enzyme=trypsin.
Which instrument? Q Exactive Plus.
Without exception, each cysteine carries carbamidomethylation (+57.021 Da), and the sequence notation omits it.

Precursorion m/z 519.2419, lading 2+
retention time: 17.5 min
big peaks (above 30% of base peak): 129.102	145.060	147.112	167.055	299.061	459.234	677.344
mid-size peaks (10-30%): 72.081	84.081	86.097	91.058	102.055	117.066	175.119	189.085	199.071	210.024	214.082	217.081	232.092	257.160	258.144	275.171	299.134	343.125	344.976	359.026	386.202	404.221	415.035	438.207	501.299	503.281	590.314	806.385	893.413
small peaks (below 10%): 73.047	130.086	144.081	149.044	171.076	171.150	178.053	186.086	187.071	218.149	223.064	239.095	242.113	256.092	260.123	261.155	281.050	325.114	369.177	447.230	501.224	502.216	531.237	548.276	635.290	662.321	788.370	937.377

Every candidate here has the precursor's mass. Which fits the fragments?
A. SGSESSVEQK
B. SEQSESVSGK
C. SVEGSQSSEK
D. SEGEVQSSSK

Best fit: A
The counts of b and y ions that match are 9 for A, 2 for B, 1 for C and 3 for D.

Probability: 0.99
Peaks accounted for: 72.081 immonium V; 84.081 immonium K-NH3; 102.055 immonium E; 117.066 a2; 129.102 y1-H2O; 130.086 y1-NH3; 145.060 b2; 147.112 y1; 214.082 b3-H2O; 232.092 b3; 257.160 y2-H2O; 258.144 y2-NH3; 275.171 y2; 343.125 b4-H2O; 386.202 y3-H2O; 438.207 y8-H2O^2; 503.281 y4; 590.314 y5; 677.344 y6; 788.370 y7-H2O; 806.385 y7; 893.413 y8